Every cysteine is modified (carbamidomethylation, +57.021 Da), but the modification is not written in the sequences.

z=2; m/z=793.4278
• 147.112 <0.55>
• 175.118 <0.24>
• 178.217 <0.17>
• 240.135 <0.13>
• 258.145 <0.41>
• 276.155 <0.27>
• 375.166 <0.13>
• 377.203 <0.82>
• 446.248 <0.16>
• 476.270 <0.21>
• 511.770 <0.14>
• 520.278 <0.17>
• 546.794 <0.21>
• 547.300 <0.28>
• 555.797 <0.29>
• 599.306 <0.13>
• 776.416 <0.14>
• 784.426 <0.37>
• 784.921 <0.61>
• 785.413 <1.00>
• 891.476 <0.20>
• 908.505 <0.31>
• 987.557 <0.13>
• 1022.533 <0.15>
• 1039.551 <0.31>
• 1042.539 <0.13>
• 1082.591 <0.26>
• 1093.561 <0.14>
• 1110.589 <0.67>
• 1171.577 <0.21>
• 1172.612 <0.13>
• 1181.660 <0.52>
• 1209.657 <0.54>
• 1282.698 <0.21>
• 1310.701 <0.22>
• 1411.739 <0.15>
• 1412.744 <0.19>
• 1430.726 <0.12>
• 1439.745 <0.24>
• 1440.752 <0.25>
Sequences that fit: {"QQWRPVLMAVTEK": "99%"}
Elemental formula: C71H116N20O19S; Calculated mass: 1584.8446 Da; Cleavages seen: 7 of 12; Protein: Beta-2-syntrophin (SNTB2, Q13425); Taxon: Homo sapiens; Measured neutral mass: 1584.841 Da; Order taken from the database: Q1-R4, P5-L7
Annotated peaks:
y(1)	147.112
y(2)	276.155
y(3)	377.203
y(4)	476.270
y(9)	987.557
b(4)	599.306
b(7)	908.505
b(8)	1039.551
b(8)++	520.278
b(9)	1110.589
b(9)++	555.797
b(10)	1209.657
b(11)	1310.701
b(12)	1439.745
y(2)-H2O	258.145
b(7)-NH3	891.476
b(7)-NH3++	446.248
b(8)-NH3	1022.533
b(8)-NH3++	511.770
b(9)-NH3	1093.561
b(9)-H2O++	546.794
a(9)	1082.591
a(10)	1181.660
precursor-H2O++	784.426
precursor-NH3++	784.921
b(9)-H2O++ isotope	547.300
b(12) isotope	1440.752

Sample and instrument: Organism: Homo sapiens. The sample: material: retinal pigment epithelium, organelle-enriched fraction; clinical group: early AMD (Minnesota Grading System stage 2). The proteins had been digested by trypsin. MS instrument: Orbitrap Fusion Lumos.